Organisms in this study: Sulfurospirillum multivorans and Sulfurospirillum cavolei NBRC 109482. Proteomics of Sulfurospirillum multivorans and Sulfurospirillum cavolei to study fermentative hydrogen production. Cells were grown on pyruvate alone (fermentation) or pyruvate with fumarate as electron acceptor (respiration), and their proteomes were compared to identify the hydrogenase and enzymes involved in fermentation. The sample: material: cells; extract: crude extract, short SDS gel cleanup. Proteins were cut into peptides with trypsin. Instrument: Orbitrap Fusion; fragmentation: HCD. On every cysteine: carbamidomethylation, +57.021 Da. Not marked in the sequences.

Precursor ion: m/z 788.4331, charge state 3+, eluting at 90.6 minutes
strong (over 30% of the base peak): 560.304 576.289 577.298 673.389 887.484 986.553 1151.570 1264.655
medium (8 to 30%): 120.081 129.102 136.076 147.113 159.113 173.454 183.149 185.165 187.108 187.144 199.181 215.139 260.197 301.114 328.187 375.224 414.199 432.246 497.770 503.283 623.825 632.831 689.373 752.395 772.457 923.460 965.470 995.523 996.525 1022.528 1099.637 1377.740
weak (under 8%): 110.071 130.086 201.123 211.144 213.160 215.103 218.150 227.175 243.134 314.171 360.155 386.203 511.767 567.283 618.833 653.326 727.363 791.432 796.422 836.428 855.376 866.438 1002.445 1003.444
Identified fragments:
147.113,y1
260.197,y2
375.224,y3
432.246,y4
503.283,y5
560.304,y6
673.389,y7
772.457,y8
887.484,y9
986.553,y10
1099.637,y11
187.108,b2
653.326,b6
752.395,b7
866.438,b8
923.460,b9
1022.528,b10
511.767,b10^2+
1151.570,b11
576.289,b11^2+
1264.655,b12
632.831,b12^2+
1377.740,b13
689.373,b13^2+
796.422,b15^2+
129.102,y1-H2O
130.086,y1-NH3
567.283,b11-H2O^2+
623.825,b12-H2O^2+
159.113,a2
185.165,IV-CO internal
199.181,LI-CO internal
201.123,SL internal
213.160,IV internal
215.103,VD internal
215.139,EL-CO internal
227.175,LI internal
243.134,EL internal
301.114,GAGD internal
314.171,VDV internal
328.187,IVD internal
110.071,imm(H)
Suggested sequence: SVESLHVNGVELIVDVLGAGDIK
P(correct): 99%
Monoisotopic mass: 2362.2744 Da
Explained intensity: 78%
Bonds covered: 18 of 22
Species: Sulfurospirillum multivorans
Observed mass: 2362.277 Da
Apparently also in the isolation window: FHGGDNNLFYSLGFTIPFDAK (3+, m/z 787.38): y2 218.150, y5 577.298, y7 791.432, b8 855.376, y9 995.523, b9 1002.445